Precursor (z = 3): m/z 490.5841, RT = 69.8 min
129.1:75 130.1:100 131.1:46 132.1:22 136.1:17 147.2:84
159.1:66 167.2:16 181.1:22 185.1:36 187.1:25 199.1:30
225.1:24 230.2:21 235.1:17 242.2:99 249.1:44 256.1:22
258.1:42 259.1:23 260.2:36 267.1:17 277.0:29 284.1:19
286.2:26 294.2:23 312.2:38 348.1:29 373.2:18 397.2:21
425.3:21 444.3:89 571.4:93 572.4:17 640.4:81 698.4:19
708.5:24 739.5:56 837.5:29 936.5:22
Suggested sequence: M(+15.99)EAWVEHPTLLK [near certain]
Modifications: oxidation on M1; Molecular formula: C67H104N16O19S; Theoretical neutral mass: 1468.7384 Da; Intensity explained: 46%; Bond coverage: 9 of 11; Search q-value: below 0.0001; Protein match: Aconitate hydratase B (AB1Y20_016560, A0AB34IB11); Residues: 673-684; Residues whose order the peaks leave open: M1-E2, P8-T9
Fragment assignments: {"y2-H2O": 242.2, "y5": 571.4, "y1": 147.2, "y1-H2O": 129.1, "imm(W)": 159.1, "a2": 249.1, "y2": 260.2, "y7": 837.5, "b2": 277.0, "b3": 348.1, "y5^2": 286.2, "y3^2": 187.1, "y6": 708.5, "y8": 936.5, "y3": 373.2, "y5 M+1": 572.4}

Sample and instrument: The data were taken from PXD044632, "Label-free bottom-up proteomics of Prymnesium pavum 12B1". The sample analysed here came from Prymnesium parvum. Sample details: strain: 12B1; material: lyophilized cell pellet; extract: tryptic peptides (urea/SDS lysate). The proteins had been digested by trypsin. Instrument used: Orbitrap Fusion. Fragmentation used: HCD. Low-resolution MS/MS; allow 0.5 m/z on fragment masses.